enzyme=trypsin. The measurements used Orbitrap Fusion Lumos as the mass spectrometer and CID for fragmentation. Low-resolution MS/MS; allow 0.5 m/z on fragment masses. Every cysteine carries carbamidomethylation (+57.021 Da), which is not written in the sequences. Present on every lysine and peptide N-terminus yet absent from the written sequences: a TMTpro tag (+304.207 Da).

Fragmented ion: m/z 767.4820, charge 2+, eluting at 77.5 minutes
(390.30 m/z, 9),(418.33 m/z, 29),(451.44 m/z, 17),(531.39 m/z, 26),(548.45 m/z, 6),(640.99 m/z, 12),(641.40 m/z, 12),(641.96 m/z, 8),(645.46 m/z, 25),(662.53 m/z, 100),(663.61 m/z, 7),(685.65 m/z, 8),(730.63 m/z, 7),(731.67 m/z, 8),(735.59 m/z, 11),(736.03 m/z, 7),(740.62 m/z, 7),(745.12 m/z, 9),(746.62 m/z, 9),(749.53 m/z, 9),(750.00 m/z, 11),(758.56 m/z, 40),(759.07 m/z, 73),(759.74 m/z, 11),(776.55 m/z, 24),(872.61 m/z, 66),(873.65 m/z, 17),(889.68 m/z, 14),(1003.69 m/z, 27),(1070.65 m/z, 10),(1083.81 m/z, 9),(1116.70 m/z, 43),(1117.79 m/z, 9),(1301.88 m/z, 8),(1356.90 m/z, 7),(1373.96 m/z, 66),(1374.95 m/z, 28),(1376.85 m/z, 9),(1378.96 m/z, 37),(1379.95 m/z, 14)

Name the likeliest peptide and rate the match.
1. LLNINPNK, secure, 99%

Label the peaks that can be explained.
y3 662.53
b5 872.61
y7 1116.70
b1 418.33
y6 1003.69
b2 531.39
b3 645.46
y4 776.55
y1 451.44
b5 13C 873.65
y5 889.68
a1 390.30
y7 13C 1117.79
b7 1083.81
b4-H2O 740.62
y3 13C 663.61
a4 730.63
y2-NH3 548.45

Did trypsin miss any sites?
Zero missed sites.

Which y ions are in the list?
y1, y3, y4, y5, y6 and y7.

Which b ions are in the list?
b1, b2, b3, b5 and b7.

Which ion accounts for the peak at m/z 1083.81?
Peak m/z 1083.81 -> b7: the first 7 residues (LLNINPN), charge 1+.